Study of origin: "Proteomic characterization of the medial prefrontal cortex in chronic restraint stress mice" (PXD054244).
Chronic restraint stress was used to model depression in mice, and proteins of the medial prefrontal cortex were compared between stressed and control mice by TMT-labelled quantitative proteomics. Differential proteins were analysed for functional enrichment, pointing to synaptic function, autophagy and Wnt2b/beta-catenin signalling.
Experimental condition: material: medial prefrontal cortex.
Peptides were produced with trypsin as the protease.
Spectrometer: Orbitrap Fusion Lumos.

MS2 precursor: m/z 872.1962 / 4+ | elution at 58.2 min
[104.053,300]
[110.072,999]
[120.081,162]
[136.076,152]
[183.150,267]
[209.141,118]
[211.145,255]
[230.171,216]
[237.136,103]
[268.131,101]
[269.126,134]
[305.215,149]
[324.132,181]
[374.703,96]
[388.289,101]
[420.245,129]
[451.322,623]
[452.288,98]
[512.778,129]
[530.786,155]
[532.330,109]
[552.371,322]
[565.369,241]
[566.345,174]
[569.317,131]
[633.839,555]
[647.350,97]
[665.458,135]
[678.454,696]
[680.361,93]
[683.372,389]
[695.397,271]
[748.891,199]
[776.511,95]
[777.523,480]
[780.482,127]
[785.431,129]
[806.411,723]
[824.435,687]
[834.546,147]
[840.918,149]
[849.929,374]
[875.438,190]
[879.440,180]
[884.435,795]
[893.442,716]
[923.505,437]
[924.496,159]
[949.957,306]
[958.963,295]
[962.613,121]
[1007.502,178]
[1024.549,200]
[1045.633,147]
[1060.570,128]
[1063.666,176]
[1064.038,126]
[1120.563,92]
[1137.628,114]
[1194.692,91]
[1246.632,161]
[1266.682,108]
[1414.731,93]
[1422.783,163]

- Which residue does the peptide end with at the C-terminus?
  K, that is, lysine.

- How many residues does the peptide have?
  The peptide is 25 residues long.

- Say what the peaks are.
  y1 +K[TMTpro]	451.322
y2 +D	566.345
y3 +E	695.397
y4 +E	824.435
y5 +V	923.505
y6 +H	1060.570
y6++	530.786
y8 +GE	1246.632
y9++ +I	680.361
y11++ +PL	785.431
b1 +[TMTpro]-D	420.245
b4++ +GRD	374.703
b6 +YI	1024.549
b6++	512.778
b7 +I	1137.628
b7++	569.317
b8 +E	1266.682
b8++	633.839
b9++ +V	683.372
b10++ +M	748.891
b11++ +D	806.411
b12++ +S	849.929
b13++ +S	893.442
b14++ +M	958.963
b15++ +P	1007.502
b16++ +L	1064.038
b17++ +I	1120.563
b12-H2O++	840.918
b13-H2O++	884.435
b14-H2O++	949.957
int PL-CO	183.150
int HV-CO	209.141
int PL	211.145
int HV	237.136
int GEH	324.132
immonium M	104.053
immonium H	110.072
immonium Y	136.076
tag ion	305.215

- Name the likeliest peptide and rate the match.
  * [TMTpro]-DGRDYIIEVMDSSMPLIGEHVEEDK[TMTpro] [99%]
Looks chimeric with: [TMTpro]-FLLVGQTMPTSLDEDLTK[TMTpro] (3+), giving y2 552.371, b2 565.369, y3 665.458, b3 678.454, b4 777.523, y4 780.482, b5 834.546, b8 1194.692, y10 1422.783